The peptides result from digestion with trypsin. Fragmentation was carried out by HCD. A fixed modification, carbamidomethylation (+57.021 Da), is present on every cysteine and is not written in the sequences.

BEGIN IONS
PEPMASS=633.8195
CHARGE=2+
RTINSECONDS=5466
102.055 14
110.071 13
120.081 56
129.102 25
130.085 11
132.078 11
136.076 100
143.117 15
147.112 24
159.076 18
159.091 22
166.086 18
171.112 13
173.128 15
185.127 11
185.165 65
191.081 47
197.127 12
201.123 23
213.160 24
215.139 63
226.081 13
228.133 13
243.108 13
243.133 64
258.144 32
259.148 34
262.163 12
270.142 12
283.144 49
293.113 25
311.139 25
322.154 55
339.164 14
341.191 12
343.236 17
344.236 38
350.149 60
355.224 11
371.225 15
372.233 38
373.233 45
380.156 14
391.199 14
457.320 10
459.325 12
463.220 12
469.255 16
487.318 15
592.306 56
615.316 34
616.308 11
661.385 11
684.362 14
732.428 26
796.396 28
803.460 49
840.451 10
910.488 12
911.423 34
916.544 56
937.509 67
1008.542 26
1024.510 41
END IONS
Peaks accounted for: y1 at 147.112 | y5 at 592.306 | y7 at 796.396 | y8 at 911.423 | y9 at 1024.510 | b2 at 243.133 | y1-H2O at 129.102 | y1-NH3 at 130.085 | y2-NH3 at 201.123 | a2 at 215.139 | imm. E at 102.055 | imm. F at 120.081 | imm. Y at 136.076
Possible peptides:
1. LEIDGFPNYAK | firm
PTMs: none; Formula: C59H87N13O18; Matched intensity: 30%; Bond coverage: 5 of 10; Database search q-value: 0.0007; Neutral mass: 1265.624 Da; Order taken from the database: L1-E2, G5-F6, P7-A10
Probable second peptide in the scan: LVSSIYEVAPGVLTEHGK, charge 3, m/z 633.68; its peaks: b2 at 213.160 | y3 at 341.191 | y6 at 684.362 | y8 at 840.451 | y9 at 937.509 | y10 at 1008.542